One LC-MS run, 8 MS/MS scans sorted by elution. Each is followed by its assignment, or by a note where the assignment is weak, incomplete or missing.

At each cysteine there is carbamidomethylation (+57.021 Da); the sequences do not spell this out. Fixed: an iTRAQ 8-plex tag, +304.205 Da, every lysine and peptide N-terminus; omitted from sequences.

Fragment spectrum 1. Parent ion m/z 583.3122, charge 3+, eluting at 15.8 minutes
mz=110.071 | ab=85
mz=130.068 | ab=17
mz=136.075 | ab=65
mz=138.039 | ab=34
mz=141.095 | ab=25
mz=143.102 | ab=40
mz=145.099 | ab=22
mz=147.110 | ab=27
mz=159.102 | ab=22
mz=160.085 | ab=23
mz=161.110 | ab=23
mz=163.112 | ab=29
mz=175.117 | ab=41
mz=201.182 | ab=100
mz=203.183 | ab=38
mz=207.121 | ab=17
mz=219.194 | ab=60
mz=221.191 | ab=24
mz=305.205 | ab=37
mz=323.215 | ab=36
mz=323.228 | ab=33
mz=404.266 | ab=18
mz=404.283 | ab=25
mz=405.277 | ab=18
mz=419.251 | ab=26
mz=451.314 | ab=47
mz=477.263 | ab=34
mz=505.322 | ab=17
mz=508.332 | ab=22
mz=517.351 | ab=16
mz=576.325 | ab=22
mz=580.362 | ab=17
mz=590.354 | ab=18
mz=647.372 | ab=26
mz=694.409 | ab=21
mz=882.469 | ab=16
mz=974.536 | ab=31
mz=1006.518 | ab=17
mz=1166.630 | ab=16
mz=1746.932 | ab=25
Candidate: unassigned

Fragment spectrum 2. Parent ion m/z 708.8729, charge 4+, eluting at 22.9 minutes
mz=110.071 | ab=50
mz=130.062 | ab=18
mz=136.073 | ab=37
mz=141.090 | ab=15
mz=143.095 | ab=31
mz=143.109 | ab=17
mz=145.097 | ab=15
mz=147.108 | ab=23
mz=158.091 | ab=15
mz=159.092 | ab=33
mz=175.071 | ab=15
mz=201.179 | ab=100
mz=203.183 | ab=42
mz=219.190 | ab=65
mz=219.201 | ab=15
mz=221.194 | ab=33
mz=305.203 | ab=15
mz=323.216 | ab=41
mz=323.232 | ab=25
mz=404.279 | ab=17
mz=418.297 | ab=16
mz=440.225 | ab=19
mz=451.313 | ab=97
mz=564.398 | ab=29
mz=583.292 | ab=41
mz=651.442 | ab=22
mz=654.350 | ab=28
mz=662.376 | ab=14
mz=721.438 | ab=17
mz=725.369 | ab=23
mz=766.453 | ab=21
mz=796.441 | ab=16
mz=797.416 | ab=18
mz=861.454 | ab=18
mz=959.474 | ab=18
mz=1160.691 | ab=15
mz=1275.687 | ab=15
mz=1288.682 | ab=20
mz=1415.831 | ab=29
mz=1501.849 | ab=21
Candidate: YDAAAYNQMILNARPN[Deamidated]GVNK (0.45) / YDAAAYN[Deamidated]QMILNARPNGVNK (0.05) / YDAAAYNQMILN[Deamidated]ARPNGVNK (0.05)
Ion assignments (top candidate): 451.313 -> y1, 721.438 -> y4, 1160.691 -> y8, 583.292 -> b2, 654.350 -> b3, 725.369 -> b4, 959.474 -> b6, 136.073 -> immonium Y

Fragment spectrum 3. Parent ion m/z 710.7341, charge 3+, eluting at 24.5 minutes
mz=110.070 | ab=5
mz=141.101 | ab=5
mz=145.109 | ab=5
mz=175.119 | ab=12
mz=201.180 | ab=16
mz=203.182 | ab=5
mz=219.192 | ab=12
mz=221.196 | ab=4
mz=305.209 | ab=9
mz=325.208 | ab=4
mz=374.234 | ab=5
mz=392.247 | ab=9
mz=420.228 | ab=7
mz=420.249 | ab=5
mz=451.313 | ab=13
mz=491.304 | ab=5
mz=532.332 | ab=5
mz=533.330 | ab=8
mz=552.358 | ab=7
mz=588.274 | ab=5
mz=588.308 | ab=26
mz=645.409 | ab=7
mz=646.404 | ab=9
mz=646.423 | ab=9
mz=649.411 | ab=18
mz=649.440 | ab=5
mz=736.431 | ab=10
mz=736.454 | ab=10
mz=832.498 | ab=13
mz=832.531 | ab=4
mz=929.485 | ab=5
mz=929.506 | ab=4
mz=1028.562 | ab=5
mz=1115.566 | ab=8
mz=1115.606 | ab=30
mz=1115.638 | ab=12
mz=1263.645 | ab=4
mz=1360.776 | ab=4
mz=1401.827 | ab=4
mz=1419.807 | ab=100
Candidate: N[Deamidated]LIFQGDSTISPTK (0.40) / NLIFQ[Deamidated]GDSTISPTK (0.20) / NLIFQGDSTISPTK as its M+1 isotope (0.15)
Ion assignments (top candidate): 451.313 -> y1, 552.358 -> y2, 649.411 -> y3, 325.208 -> y3++, 736.454 -> y4, 420.228 -> b1, 533.330 -> b2, 646.404 -> b3, 832.498 -> y5-NH3, 1263.645 -> b9-H2O, 392.247 -> a1, 305.209 -> cleaved tag

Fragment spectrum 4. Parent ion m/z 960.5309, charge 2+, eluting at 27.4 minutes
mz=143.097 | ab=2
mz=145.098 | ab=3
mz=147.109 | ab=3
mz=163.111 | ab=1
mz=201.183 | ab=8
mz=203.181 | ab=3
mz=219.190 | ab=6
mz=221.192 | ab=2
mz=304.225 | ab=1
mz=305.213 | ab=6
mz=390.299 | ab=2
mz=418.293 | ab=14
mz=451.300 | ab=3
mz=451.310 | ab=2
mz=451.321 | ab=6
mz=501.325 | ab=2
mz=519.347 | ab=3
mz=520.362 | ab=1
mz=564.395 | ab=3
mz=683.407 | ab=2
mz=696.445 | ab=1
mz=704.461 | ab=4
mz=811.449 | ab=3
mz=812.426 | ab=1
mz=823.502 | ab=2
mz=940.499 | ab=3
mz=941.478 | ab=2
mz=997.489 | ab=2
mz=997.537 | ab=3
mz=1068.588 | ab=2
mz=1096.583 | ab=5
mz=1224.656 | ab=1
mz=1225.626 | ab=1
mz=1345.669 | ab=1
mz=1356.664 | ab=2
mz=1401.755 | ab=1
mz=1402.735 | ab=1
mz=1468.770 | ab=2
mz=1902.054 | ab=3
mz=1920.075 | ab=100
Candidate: LTYEEGVQMLK as its M+1 isotope (0.60) / LTYEEGVQ[Deamidated]MLK (0.25)
The extra dalton could be deamidation or an isotope peak.
Ion assignments (top candidate): 451.321 -> y1, 564.395 -> y2, 823.502 -> y4, 418.293 -> b1, 519.347 -> b2, 811.449 -> b4, 940.499 -> b5, 1096.583 -> b7, 1224.656 -> b8, 1468.770 -> b10, 501.325 -> b2-H2O, 390.299 -> a1, 1068.588 -> a7, 305.213 -> cleaved tag

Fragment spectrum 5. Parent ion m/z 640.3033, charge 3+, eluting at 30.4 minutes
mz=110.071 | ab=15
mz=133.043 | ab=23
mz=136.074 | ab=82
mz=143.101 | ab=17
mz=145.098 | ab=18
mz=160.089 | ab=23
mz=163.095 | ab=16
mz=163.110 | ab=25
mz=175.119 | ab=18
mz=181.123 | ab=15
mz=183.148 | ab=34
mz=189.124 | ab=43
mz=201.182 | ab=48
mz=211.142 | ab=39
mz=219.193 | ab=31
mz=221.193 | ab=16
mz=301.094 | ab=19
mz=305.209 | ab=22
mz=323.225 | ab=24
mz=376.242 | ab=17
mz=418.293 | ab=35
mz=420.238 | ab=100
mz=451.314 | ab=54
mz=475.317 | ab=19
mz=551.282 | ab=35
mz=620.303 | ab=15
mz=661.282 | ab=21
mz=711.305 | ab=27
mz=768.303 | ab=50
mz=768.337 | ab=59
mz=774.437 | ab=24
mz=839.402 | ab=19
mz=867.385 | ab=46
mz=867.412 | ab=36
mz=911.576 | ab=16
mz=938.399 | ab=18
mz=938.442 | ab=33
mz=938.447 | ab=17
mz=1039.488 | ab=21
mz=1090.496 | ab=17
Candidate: N[Deamidated]MCGVATCASYPIVA (0.99)
Chemical formula: C74[13C]7H131N20[15N]O26S3
Precursor mass error: -3.2 ppm
Matched intensity: 38%
Ion assignments: 189.124 -> y2, 420.238 -> b1, 551.282 -> b2, 711.305 -> b3, 768.337 -> b4, 867.412 -> b5, 938.442 -> b6, 1039.488 -> b7, 133.043 -> immonium C(cam), 136.074 -> immonium Y

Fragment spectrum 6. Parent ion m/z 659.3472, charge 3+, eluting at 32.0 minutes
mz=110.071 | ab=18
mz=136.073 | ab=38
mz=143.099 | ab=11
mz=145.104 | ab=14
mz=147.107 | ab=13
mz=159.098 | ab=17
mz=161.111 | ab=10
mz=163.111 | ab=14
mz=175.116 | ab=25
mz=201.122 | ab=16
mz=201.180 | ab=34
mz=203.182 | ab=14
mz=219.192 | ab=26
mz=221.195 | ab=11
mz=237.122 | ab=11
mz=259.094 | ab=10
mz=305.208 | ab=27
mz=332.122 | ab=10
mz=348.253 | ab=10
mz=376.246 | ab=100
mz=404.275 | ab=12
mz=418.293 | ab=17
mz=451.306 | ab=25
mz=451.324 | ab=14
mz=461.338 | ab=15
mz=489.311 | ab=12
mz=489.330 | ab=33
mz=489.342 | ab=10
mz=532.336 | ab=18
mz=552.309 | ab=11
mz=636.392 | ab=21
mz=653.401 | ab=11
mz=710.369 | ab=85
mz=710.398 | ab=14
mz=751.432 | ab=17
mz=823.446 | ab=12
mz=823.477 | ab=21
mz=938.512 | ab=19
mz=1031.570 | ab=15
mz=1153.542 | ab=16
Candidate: AIFN[Deamidated]SEADIGTYTIR (0.98)
Chemical formula: C81[13C]7H138N21[15N]O29
Precursor mass error: -0.4 ppm
Matched intensity: 53%
Species: Arachis hypogaea
Ion assignments: 175.116 -> y1, 552.309 -> y4, 710.369 -> y6, 823.477 -> y7, 938.512 -> y8, 376.246 -> b1, 489.330 -> b2, 636.392 -> b3, 751.432 -> b4, 1153.542 -> b8, 348.253 -> a1, 461.338 -> a2, 136.073 -> immonium Y, 305.208 -> cleaved tag

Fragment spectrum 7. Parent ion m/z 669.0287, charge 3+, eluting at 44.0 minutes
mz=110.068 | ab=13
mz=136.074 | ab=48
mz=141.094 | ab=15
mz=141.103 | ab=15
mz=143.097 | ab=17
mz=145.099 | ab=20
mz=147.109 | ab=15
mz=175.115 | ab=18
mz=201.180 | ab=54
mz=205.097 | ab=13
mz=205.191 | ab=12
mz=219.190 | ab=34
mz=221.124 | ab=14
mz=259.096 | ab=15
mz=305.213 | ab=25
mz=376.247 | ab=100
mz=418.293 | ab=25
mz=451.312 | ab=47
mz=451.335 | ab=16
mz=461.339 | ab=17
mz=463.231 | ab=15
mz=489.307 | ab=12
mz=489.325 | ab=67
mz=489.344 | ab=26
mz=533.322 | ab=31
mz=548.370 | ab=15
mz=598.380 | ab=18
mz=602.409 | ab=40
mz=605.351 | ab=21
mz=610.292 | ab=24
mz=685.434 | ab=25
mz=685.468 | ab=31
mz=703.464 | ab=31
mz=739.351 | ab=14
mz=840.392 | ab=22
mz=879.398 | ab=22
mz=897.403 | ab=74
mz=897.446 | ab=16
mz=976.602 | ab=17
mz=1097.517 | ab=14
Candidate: ALLTFGSIGTEFNSSR as its M+1 isotope (0.99)
Chemical formula: C82[13C]7H142N23[15N]O28
Matched intensity: 48%
Ion assignments: 463.231 -> y4, 610.292 -> y5, 739.351 -> y6, 840.392 -> y7, 897.403 -> y8, 1097.517 -> y10, 376.247 -> b1, 489.325 -> b2, 602.409 -> b3, 703.464 -> b4, 879.398 -> y8-H2O, 685.468 -> b4-H2O, 461.339 -> a2, 205.097 -> FG internal, 305.213 -> cleaved tag

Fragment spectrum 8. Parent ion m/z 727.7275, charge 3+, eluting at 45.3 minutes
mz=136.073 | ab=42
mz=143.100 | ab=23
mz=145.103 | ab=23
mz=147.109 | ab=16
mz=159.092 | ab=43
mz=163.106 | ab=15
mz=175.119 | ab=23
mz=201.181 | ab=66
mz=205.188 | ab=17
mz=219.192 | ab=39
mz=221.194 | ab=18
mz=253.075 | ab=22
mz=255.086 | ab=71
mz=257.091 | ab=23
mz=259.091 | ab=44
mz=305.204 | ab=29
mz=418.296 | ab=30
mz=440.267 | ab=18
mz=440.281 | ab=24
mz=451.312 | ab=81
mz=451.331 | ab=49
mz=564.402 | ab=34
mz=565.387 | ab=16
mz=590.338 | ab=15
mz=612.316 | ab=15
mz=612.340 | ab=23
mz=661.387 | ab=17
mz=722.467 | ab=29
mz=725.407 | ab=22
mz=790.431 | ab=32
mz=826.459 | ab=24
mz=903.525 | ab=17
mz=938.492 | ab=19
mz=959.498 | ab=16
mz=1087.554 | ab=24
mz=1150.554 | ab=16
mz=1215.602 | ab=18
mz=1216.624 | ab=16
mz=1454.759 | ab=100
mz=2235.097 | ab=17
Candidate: SGYITMEELESALK as its M+2 isotope (0.99)
Chemical formula: C82[13C]14H159N21[15N]2O31S
Matched intensity: 31%
Ion assignments: 451.312 -> y1, 564.402 -> y2, 722.467 -> y4, 1454.759 -> y10, 612.340 -> b3, 725.407 -> b4, 826.459 -> b5, 1215.602 -> b8, 136.073 -> immonium Y

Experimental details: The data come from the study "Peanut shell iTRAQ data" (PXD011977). The sample derives from Arachis hypogaea. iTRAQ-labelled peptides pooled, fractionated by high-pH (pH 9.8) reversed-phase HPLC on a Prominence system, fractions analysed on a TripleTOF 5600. The sample: run type: fraction series; material: shell; extract: high-pH reversed-phase peptide fraction; itraq channels: mixed treatment conditions. Digestion protease: trypsin. The spectra were recorded on TripleTOF 5600.